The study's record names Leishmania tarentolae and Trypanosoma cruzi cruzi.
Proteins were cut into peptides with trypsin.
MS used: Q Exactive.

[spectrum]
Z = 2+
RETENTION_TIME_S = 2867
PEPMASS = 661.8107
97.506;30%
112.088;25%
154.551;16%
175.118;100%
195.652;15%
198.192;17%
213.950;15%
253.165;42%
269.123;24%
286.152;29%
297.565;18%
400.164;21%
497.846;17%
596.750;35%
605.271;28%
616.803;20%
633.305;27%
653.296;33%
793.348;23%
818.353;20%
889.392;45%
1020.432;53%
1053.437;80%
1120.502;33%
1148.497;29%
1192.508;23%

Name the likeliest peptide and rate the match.
IREMC[Carbamidomethyl]QAMQR
Conf.: 99%
Runners-up: none

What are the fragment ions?
Imm-R-NH3: 112.088
y1: 175.118
b2-NH3: 253.165
y2-NH3: 286.152
y9-NH3++: 596.750
y9++: 605.271
y5: 633.305
parent-NH3++: 653.296
y6: 793.348
b6: 818.353
b7: 889.392
b8: 1020.432
y8: 1053.437
a9: 1120.502
b9: 1148.497
y9-NH3: 1192.508